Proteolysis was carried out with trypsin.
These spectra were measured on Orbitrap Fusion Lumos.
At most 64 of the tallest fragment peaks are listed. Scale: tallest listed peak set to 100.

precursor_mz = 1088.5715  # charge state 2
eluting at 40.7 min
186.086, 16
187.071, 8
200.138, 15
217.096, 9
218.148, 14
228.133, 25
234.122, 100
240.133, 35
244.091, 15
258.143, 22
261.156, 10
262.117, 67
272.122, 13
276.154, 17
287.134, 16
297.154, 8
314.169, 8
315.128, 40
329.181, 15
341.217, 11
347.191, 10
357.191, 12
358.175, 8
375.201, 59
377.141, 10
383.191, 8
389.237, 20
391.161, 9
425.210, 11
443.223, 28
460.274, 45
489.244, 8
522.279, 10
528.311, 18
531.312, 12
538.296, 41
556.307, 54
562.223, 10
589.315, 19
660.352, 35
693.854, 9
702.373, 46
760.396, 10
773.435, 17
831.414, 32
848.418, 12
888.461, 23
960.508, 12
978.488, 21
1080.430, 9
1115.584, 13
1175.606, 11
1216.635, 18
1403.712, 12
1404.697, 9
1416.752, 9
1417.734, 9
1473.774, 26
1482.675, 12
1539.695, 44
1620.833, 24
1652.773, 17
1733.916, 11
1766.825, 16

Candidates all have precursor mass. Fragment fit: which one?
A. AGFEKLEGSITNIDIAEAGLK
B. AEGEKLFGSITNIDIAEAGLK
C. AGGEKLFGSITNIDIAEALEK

C. Number of matched b and y ions: 0 for A, 0 for B and 21 for C.

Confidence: secure, 99%
Matched peaks: b(3) at 186.086, internal-GE at 187.071, internal-NI-CO at 200.138, internal-NI at 228.133, internal-GGE at 244.091, y(2)-H2O at 258.143, internal-LF at 261.156, internal-AEA at 272.122, y(2) at 276.154, a(4) at 287.134, internal-IAE at 314.169, b(4) at 315.128, internal-ITN at 329.181, y(3) at 389.237, b(5)-H2O at 425.210, b(5) at 443.223, y(4) at 460.274, b(11)-H2O++ at 522.279, a(6) at 528.311, b(6)-H2O at 538.296, b(6) at 556.307, y(5) at 589.315, y(6) at 660.352, b(8) at 760.396, y(7) at 773.435, y(8) at 888.461, b(10) at 960.508, y(10) at 1115.584, b(12) at 1175.606, y(11) at 1216.635, b(14) at 1403.712, y(13) at 1416.752, y(14) at 1473.774, y(15) at 1620.833, y(16) at 1733.916